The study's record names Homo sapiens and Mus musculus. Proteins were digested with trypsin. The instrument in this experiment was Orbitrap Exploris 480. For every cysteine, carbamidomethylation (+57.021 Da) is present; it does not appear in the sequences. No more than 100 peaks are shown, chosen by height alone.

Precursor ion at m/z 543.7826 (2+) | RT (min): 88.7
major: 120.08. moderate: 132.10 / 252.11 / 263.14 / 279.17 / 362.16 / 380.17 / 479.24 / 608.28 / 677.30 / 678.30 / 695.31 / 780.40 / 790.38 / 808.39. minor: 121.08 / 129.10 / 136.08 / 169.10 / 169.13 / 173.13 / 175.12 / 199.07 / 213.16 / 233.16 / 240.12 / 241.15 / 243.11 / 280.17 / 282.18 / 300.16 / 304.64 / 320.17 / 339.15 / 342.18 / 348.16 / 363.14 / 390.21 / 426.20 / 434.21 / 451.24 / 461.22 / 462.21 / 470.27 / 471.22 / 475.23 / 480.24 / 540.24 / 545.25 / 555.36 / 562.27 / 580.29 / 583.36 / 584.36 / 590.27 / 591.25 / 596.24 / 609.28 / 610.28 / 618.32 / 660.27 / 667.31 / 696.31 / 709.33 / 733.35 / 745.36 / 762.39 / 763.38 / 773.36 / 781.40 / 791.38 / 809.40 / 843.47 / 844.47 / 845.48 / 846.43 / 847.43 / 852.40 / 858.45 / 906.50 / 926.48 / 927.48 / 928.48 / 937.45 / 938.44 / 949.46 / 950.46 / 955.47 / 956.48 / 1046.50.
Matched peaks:
m/z 132.10: y1
m/z 279.17: y2
m/z 252.11: b2
m/z 380.17: b3
m/z 479.24: b4
m/z 240.12: b4^2+
m/z 608.28: b5
m/z 304.64: b5^2+
m/z 695.31: b6
m/z 348.16: b6^2+
m/z 808.39: b7
m/z 955.47: b8
m/z 362.16: b3-18
m/z 363.14: b3-17
m/z 461.22: b4-18
m/z 462.21: b4-17
m/z 590.27: b5-18
m/z 591.25: b5-17
m/z 677.30: b6-18
m/z 339.15: b6-18^2+
m/z 790.38: b7-18
m/z 937.45: b8-18
m/z 938.44: b8-17
m/z 451.24: a4
m/z 580.29: a5
m/z 667.31: a6
m/z 780.40: a7
m/z 243.11: internal-NQ
m/z 342.18: internal-NQV
m/z 471.22: internal-NQVE
m/z 120.08: Imm-F
m/z 121.08: Imm-F M+1
m/z 280.17: y2 M+1
m/z 480.24: b4 M+1
m/z 609.28: b5 M+1
m/z 678.30: b6-18 M+1
m/z 696.31: b6 M+1
m/z 781.40: a7 M+1
m/z 791.38: b7-18 M+1
m/z 809.40: b7 M+1
m/z 956.48: b8 M+1
Likeliest peptide: HNQVESIFL
Match probability: 99%
Elemental formula: C49H75N13O15 | Calculated monoisotopic mass: 1085.5506 Da | Error: +0.1 ppm | Share of listed intensity explained: 80% | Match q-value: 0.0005 | Measured neutral mass: 1085.551 Da